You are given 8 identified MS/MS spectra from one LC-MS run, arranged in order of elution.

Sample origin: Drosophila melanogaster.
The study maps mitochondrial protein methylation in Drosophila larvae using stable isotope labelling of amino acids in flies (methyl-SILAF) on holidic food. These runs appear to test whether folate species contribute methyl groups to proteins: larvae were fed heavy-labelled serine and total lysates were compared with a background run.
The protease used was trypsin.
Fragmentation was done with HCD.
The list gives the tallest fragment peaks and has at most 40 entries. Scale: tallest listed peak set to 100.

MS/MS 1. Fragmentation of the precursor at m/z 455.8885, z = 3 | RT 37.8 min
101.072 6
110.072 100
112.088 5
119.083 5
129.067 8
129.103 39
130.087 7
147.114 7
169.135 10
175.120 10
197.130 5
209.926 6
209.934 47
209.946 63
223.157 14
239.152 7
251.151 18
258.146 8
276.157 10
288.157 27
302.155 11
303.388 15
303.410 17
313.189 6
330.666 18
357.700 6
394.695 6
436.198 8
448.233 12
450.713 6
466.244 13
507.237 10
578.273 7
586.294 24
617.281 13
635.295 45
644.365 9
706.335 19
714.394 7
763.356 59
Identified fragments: 175.120 = y1, 436.198 = y3, 507.237 = y4, 578.273 = y5, 635.295 = y6, 706.335 = y7, 763.356 = y8, 450.713 = y9++, 251.151 = b2, 466.244 = b4, 302.155 = b5++, 330.666 = b6++, 394.695 = b8++, 617.281 = y6-H2O, 448.233 = b4-H2O, 223.157 = a2, 101.072 = int. GA-CO, 129.067 = int. GA, 110.072 = imm. H, 112.088 = imm. R-NH3
First choice: HLNTHGAGAATC(+57.02)R
Chance of being right: 99%
Close rivals: -

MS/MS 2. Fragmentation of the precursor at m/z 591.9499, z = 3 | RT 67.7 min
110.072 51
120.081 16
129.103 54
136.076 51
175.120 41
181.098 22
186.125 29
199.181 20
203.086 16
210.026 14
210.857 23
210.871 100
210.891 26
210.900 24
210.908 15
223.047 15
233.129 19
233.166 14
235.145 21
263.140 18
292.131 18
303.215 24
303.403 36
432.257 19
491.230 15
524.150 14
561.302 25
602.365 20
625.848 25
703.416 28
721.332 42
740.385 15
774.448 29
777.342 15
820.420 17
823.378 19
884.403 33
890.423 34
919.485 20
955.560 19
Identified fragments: 175.120 = y1, 303.215 = y2, 432.257 = y3, 602.365 = y5, 703.416 = y6, 774.448 = y7, 625.848 = y11++, 740.385 = y13++, 524.150 = b4, 110.072 = imm. H
First choice: M(+15.99)M(+15.99)NDPLEHATGIEKR
Chance of being right: 99%
Close rivals: -

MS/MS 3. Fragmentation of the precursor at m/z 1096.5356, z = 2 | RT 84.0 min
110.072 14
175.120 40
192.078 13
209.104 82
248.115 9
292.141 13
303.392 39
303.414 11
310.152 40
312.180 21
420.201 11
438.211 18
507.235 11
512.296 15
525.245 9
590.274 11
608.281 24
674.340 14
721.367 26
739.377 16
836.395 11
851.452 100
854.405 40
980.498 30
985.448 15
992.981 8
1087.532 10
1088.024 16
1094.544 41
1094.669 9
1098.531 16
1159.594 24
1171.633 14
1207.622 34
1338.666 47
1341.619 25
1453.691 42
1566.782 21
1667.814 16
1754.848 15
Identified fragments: 175.120 = y1, 312.180 = y2, 512.296 = y4, 851.452 = y7, 980.498 = y8, 1094.544 = y9, 1207.622 = y10, 1338.666 = y11, 1453.691 = y12, 1566.782 = y13, 1667.814 = y14, 1754.848 = y15, 209.104 = b2, 310.152 = b3, 438.211 = b4, 525.245 = b5, 739.377 = b7, 854.405 = b8, 985.448 = b9, 1098.531 = b10, 1341.619 = b12, 292.141 = b3-H2O, 420.201 = b4-H2O, 507.235 = b5-H2O, 608.281 = b6-H2O, 721.367 = b7-H2O, 836.395 = b8-H2O, 1087.532 = precursor-H2O++, 1088.024 = precursor-NH3++, 110.072 = imm. H
First choice: AHTQSTIDMLNEPQNSLHR
Chance of being right: 99%
Close rivals: -

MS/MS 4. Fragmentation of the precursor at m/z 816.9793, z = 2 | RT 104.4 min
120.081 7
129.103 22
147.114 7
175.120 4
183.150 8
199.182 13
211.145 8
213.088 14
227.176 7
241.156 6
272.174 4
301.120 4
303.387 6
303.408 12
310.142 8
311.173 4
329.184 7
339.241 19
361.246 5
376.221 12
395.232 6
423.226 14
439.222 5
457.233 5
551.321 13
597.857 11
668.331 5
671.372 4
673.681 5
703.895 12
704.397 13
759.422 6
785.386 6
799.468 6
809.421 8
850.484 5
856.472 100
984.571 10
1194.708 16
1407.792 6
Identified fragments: 175.120 = y1, 272.174 = y2, 759.422 = y6, 856.472 = y7, 984.571 = y8, 1194.708 = y10, 597.857 = y10++, 703.895 = y12++, 227.176 = b2, 199.182 = a2, 183.150 = int. LP-CO, 211.145 = int. LP, 213.088 = int. PD, 310.142 = int. PDP, 339.241 = int. PLK, 423.226 = int. LPDP, 551.321 = int. PDPLK, 704.397 = y12++ isotope
First choice: LLPDPLKPPYVQPR
Chance of being right: 99%
Close rivals: -

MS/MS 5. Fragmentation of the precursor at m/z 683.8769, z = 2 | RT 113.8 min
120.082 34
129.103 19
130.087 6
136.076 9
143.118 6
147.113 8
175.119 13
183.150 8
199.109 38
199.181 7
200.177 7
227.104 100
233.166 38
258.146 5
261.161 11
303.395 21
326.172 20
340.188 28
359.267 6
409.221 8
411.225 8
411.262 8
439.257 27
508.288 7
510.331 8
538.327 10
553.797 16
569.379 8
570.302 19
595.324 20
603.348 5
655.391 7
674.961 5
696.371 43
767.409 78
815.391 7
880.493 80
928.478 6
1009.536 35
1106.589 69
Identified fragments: 175.119 = y1, 409.221 = y3, 508.288 = y4, 595.324 = y5, 696.371 = y6, 767.409 = y7, 880.493 = y8, 1009.536 = y9, 1106.589 = y10, 553.797 = y10++, 261.161 = b2, 233.166 = a2, 199.109 = int. PE-CO, 227.104 = int. PE, 258.146 = int. SVA, 340.188 = int. PEI, 411.225 = int. PEIA, 120.082 = imm. F, 136.076 = imm. Y
First choice: LFPEIATSVAYR
Chance of being right: 99%
Close rivals: -

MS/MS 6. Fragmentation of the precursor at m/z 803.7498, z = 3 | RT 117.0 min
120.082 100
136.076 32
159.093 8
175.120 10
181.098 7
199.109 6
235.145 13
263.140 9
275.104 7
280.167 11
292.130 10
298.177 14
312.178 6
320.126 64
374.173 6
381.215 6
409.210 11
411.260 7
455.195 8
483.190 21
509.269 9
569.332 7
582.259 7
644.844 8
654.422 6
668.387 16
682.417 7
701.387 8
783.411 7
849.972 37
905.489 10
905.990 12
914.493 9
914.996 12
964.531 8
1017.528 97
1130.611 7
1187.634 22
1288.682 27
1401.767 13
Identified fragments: 175.120 = y1, 312.178 = y2, 668.387 = y6, 783.411 = y7, 1017.528 = y9, 509.269 = y9++, 1130.611 = y10, 1187.634 = y11, 1288.682 = y12, 644.844 = y12++, 1401.767 = y13, 701.387 = y13++, 849.972 = y16++, 914.493 = y17++, 320.126 = b3, 483.190 = b4, 582.259 = b5, 905.489 = y17-H2O++, 292.130 = a3, 455.195 = a4, 181.098 = int. PT-H2O, 199.109 = int. PT, 235.145 = int. YV-CO, 263.140 = int. YV, 280.167 = int. PTV-H2O, 298.177 = int. PTV, 411.260 = int. PTVI, 569.332 = int. PTVITG, 120.082 = imm. F, 136.076 = imm. Y, 905.990 = y17-H2O++ isotope, 914.996 = y17++ isotope
First choice: DGFYVEPTVITGLPHDASVVHR
Chance of being right: 99%
Close rivals: -

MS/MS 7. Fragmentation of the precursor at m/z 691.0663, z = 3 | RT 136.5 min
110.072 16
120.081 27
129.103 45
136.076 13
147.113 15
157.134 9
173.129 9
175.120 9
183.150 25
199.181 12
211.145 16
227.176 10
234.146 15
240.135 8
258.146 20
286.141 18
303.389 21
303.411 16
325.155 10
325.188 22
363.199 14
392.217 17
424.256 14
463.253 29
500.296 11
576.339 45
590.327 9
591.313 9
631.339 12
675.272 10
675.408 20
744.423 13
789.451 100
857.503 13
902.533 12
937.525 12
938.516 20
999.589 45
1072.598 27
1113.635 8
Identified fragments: 147.113 = y1, 234.146 = y2, 392.217 = y4, 463.253 = y5, 576.339 = y6, 675.408 = y7, 789.451 = y8, 902.533 = y9, 999.589 = y10, 500.296 = y10++, 1113.635 = y11, 631.339 = b5, 744.423 = b6, 857.503 = b7, 1072.598 = b9, 129.103 = y1-H2O, 183.150 = int. PL-CO, 199.181 = int. LL-CO, 211.145 = int. PL, 227.176 = int. LL, 325.188 = int. NPL, 424.256 = int. PLNV, 110.072 = imm. H, 120.081 = imm. F
First choice: AKHFFLLTNPLNVLASASK
Chance of being right: 99%
Close rivals: -

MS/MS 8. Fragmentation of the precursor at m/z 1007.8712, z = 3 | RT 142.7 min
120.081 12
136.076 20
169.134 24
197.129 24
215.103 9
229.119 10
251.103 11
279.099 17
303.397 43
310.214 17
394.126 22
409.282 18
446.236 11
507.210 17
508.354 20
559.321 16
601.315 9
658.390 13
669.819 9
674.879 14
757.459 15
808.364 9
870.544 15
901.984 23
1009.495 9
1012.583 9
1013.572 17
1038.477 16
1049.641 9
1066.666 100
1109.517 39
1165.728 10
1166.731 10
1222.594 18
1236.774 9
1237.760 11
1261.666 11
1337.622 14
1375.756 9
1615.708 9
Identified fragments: 446.236 = y4, 559.321 = y5, 658.390 = y6, 757.459 = y7, 870.544 = y8, 1066.666 = y10, 1165.728 = y11, 1236.774 = y12, 215.103 = b2, 1038.477 = b9, 1109.517 = b10, 1222.594 = b11, 1337.622 = b12, 1615.708 = b14, 808.364 = b14++, 1049.641 = y10-NH3, 169.134 = int. VP-CO, 197.129 = int. VP, 229.119 = int. DI, 251.103 = int. DY-CO, 279.099 = int. DY, 310.214 = int. PVL, 394.126 = int. DYD, 409.282 = int. VPVL, 507.210 = int. LDYD, 508.354 = int. PVLVV, 136.076 = imm. Y, 1166.731 = y11 isotope
First choice: VDIDEHSELALDYDVAAVPVLVVLQNGK
Chance of being right: 99%
Close rivals: -